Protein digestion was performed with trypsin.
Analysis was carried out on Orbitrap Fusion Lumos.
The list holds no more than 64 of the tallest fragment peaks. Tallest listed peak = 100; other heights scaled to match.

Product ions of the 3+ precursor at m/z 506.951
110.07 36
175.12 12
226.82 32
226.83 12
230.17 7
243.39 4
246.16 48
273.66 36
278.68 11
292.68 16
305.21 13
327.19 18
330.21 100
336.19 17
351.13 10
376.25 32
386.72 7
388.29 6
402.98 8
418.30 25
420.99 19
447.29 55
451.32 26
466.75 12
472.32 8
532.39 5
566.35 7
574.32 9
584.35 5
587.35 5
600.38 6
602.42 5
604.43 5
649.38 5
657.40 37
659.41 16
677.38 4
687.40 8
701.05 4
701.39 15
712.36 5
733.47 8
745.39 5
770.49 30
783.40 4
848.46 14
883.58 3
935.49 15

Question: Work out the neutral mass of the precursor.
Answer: With 1.00728 as the proton mass, (m/z − 1.00728) × 3 = 1517.831 Da.

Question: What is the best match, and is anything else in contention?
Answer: [TMTpro]-AAHSFNLLDAR, very strong

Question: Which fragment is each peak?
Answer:
- y1, 175.12
- y2, 246.16
- y5, 587.35
- y6, 701.39
- y7, 848.46
- y8, 935.49
- b1, 376.25
- b2, 447.29
- b3, 584.35
- b3^2, 292.68
- b4^2, 336.19
- b6^2, 466.75
- b4-H2O^2, 327.19
- immonium H, 110.07
- whole tag, 305.21

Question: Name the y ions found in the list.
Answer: y1, y2, y5, y6, y7 and y8.

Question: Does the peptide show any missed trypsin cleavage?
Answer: Zero.

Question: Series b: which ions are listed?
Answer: b1, b2, b3, b4 and b6.

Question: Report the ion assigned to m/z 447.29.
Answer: At m/z 447.29 the ion is b2, which denotes the first 2 residues (AA), charge 1+.